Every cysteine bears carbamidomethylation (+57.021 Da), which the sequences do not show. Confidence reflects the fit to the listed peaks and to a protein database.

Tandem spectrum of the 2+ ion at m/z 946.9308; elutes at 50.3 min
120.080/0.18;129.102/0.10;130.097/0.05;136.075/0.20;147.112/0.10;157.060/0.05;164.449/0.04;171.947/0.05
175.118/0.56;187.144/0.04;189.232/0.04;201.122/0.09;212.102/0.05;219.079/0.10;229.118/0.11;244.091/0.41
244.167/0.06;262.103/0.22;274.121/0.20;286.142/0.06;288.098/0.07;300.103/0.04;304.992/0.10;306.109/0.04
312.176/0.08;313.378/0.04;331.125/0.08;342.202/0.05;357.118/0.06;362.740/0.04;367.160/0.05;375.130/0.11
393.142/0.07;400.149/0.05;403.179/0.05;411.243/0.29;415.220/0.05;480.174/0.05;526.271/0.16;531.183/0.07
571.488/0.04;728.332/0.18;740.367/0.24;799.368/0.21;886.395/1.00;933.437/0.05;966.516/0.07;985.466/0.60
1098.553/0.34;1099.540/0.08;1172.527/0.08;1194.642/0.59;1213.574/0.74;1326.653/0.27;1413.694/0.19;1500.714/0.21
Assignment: SSSMSSIDLVSASDDVHR (99%)
Mods: none
Calculated mass: 1891.8582 Da
Precursor error: -5.9 ppm
Bond coverage: 14 of 17
Order not shown by the fragments: S13-D14
Ion assignments:
ion	m/z
y1	175.118
y2	312.176
y3	411.243
y4	526.271
y6	728.332
y7	799.368
y8	886.395
y9	985.466
y10	1098.553
y11	1213.574
y12	1326.653
y13	1413.694
y14	1500.714
b3	262.103
b4	393.142
b5	480.174
b2-H2O	157.060
b3-H2O	244.091
b4-H2O	375.130
internal-SI	201.122
internal-SM	219.079
internal-ID	229.118
internal-SSM-H2O	288.098
internal-SSM	306.109
internal-IDL	342.202
internal-SSID	403.179
internal-DLVS	415.220

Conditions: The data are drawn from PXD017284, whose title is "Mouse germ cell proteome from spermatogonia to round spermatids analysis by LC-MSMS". Derived from Mus musculus. The sample: material: male germ cells; fraction: fraction 1. The protease here was trypsin. Spectra from Q Exactive HF, fragmentation method HCD.